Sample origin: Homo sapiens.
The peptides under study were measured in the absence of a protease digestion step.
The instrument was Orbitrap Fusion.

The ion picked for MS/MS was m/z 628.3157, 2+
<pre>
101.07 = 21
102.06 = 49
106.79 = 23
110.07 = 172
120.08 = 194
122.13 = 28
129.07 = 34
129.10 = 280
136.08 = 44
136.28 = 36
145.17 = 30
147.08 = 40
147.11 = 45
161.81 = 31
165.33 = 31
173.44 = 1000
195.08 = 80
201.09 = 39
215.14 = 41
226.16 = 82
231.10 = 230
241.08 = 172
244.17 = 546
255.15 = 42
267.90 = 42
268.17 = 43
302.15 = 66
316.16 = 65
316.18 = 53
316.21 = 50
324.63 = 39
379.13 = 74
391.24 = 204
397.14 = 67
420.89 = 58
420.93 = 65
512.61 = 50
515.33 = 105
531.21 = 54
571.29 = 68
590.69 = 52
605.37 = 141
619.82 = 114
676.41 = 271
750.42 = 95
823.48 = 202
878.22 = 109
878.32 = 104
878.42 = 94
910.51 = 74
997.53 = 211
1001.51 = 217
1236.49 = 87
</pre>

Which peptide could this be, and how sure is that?
EESSFATLFPK, probability 0.99

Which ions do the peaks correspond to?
{"y(1)": 147.11, "y(2)": 244.17, "y(3)": 391.24, "y(5)": 605.37, "y(6)": 676.41, "y(7)": 823.48, "y(8)": 910.51, "y(9)": 997.53, "y(1)-H2O": 129.10, "y(2)-H2O": 226.16, "b(2)-H2O": 241.08, "a(1)": 102.06, "a(2)": 231.10, "imm. F": 120.08}

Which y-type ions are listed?
y1, y2, y3, y5, y6, y7, y8 and y9.

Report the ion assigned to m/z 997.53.
mz=997.53; ion=y(9); description=the last 9 residues (SSFATLFPK), charge 1+

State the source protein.
KRR1 small subunit processome component homolog (KRR1, Q13601), residues 56 to 66.

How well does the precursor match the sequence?
The error is +2.9 ppm relative to the theoretical m/z of 628.3139.